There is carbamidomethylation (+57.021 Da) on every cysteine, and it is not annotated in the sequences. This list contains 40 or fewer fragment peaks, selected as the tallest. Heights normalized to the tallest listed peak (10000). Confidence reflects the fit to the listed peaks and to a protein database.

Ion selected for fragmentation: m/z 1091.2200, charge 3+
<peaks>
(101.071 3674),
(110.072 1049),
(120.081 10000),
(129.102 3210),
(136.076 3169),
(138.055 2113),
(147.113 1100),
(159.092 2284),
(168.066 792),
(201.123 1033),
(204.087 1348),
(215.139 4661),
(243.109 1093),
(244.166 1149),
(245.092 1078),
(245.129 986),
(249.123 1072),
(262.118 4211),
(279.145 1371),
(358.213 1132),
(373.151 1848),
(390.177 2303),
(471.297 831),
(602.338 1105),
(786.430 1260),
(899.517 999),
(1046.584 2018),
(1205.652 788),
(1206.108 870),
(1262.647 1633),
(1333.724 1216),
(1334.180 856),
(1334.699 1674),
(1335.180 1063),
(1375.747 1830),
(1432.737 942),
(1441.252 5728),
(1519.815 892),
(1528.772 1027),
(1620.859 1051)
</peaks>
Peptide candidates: {"FNQPFIIMIFDHFTWSSLFLARVMNPV selected as M+1": "90%"}
Modified residues: none | Theoretical neutral mass: 3269.6558 Da | Intensity explained: 73% | Bond coverage: 11 of 26 | Protein match: Corticosteroid-binding globulin (SERPINA6, P08185) | Position in protein: 379-405 | Species: Homo sapiens
Matched peaks:
<peaks>
(101.071 3674) imm. Q,
(110.072 1049) imm. H,
(120.081 10000) imm. F,
(129.102 3210) unknown,
(136.076 3169) unknown,
(138.055 2113) unknown,
(147.113 1100) unknown,
(159.092 2284) imm. W,
(168.066 792) unknown,
(201.123 1033) int. SL,
(204.087 1348) unknown,
(215.139 4661) y2,
(243.109 1093) int. NQ,
(244.166 1149) unknown,
(245.092 1078) b2-NH3,
(245.129 986) int. PF,
(249.123 1072) int. FT,
(262.118 4211) b2,
(279.145 1371) unknown,
(358.213 1132) int. PFI,
(373.151 1848) b3-NH3,
(390.177 2303) b3,
(471.297 831) int. PFII,
(602.338 1105) int. PFIIM,
(786.430 1260) y7,
(899.517 999) y8,
(1046.584 2018) y9,
(1205.652 788) unknown,
(1206.108 870) y20 2+,
(1262.647 1633) y21 2+,
(1333.724 1216) y12,
(1334.180 856) unknown,
(1334.699 1674) unknown,
(1335.180 1063) unknown,
(1375.747 1830) unknown,
(1432.737 942) y24-NH3 2+,
(1441.252 5728) y24 2+,
(1519.815 892) y13,
(1528.772 1027) b25 2+,
(1620.859 1051) y14
</peaks>

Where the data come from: Origin (species): Homo sapiens. Sample details: material: blood plasma; clinical group: obesity; extract: undepleted plasma digest. Fragmentation = HCD.